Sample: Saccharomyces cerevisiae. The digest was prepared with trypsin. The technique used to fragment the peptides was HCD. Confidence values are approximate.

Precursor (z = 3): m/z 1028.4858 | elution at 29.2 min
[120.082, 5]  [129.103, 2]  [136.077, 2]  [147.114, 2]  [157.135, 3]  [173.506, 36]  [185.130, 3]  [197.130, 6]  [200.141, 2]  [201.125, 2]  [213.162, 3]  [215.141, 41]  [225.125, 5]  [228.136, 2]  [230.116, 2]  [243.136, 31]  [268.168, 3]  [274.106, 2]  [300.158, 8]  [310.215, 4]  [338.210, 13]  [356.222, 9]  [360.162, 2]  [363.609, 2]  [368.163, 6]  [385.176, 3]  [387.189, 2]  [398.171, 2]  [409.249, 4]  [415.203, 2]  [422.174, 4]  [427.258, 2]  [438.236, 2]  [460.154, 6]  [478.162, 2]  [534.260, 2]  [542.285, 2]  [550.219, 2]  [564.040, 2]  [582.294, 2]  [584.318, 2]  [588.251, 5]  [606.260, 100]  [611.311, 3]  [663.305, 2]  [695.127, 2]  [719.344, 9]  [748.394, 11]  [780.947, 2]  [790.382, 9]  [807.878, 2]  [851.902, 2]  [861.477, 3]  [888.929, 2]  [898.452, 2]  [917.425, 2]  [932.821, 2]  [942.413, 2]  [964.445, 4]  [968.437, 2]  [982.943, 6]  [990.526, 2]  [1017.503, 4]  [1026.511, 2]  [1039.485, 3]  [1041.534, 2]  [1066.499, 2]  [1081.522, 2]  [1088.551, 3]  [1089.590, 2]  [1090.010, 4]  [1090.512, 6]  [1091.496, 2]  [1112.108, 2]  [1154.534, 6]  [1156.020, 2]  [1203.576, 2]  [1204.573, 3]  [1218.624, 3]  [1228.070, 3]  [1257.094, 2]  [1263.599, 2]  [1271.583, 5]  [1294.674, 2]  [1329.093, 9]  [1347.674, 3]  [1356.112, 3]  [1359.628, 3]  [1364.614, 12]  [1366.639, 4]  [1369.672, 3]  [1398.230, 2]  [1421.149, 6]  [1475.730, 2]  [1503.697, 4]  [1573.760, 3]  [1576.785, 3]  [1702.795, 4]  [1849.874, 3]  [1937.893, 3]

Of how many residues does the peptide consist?
It has 27 residues.

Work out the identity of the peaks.
120.082 (imm(F)), 129.103 (y1-H2O), 136.077 (imm(Y)), 147.114 (y1), 157.135 (internal IA-CO), 185.130 (internal IA), 200.141 (internal NI-CO), 215.141 (a2), 225.125 (b2-H2O), 228.136 (internal NI), 243.136 (b2), 274.106 (internal ADS), 300.158 (internal IAD), 338.210 (b3-H2O), 356.222 (b3), 387.189 (internal IADS), 409.249 (b4-H2O), 422.174 (y3), 427.258 (b4), 460.154 (internal PSC[Carbamidomethyl]D), 542.285 (b5), 588.251 (y5-H2O), 606.260 (y5), 611.311 (b6-H2O), 719.344 (y6), 790.382 (y7), 807.878 (y14-NH3++), 851.902 (y15++), 917.425 (y16++), 982.943 (y17++), 1017.503 (y9), 1039.485 (y18++), 1088.551 (y10), 1090.010 (y19++), 1090.512 (y19++ iso1), 1154.534 (y20++), 1203.576 (y11), 1204.573 (y11 iso1), 1228.070 (y21++), 1271.583 (y22++), 1329.093 (y23++), 1356.112 (y24-NH3++), 1364.614 (y24++), 1366.639 (y12), 1421.149 (y25++), 1503.697 (y13), 1702.795 (y15)

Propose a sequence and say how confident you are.
EIIADSFETIMMAQHYDANIAIPSC[Carbamidomethyl]DK
Probability: 99%

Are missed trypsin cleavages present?
No site was missed.